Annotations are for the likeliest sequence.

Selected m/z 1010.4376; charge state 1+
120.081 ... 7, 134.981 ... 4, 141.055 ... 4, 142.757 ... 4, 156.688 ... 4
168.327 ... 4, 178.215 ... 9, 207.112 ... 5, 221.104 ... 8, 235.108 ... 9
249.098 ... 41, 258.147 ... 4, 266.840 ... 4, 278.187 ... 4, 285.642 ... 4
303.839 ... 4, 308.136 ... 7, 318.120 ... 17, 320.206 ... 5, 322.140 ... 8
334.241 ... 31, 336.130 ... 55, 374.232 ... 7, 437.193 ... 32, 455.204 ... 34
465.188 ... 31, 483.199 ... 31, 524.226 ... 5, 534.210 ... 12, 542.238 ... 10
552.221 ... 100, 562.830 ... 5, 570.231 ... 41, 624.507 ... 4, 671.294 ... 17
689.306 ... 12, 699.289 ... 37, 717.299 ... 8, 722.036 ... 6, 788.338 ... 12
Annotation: 120.081 is imm. F; 207.112 is internal SF-CO; 221.104 is a2+; 235.108 is internal SF; 249.098 is b2+; 308.136 is a3+; 322.140 is internal SFS; 336.130 is b3+; 455.204 is a4+; 465.188 is b4-H2O+; 483.199 is b4+; 542.238 is a5+; 552.221 is b5-H2O+; 570.231 is b5+; 689.306 is a6+; 699.289 is b6-H2O+; 717.299 is b6+; 788.338 is b7+
Best match: [-17.0265]-QHSFSFAGF
Posterior probability: 0.99
Modified residues: cyclisation to pyroglutamate on the N-terminus | Formula: C49H59N11O13 | Monoisotopic mass: 1009.4294 Da | Precursor mass error: +0.9 ppm | Matched intensity: 71% | Bond coverage: 6 of 8 | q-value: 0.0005 | From protein: mRNA decay activator protein ZFP36L1 (ZFP36L1, Q07352) | Position in protein: 199-207 | Protein's organism: Homo sapiens | Measured neutral mass: 1009.430 Da | Order not shown by the fragments: Q1-H2, G8-F9

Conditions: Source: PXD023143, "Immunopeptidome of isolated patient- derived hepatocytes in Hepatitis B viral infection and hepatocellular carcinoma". Biological source: Homo sapiens. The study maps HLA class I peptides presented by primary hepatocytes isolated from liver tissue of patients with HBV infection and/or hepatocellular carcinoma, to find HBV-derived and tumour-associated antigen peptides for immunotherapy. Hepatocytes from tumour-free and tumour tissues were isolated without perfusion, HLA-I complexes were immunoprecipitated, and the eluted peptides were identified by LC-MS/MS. Conditions of this sample: extract: HLA-I bound peptides (immunoprecipitation). Digestion: none; peptides measured without protease treatment. Spectra were recorded on Orbitrap Fusion Lumos using HCD fragmentation.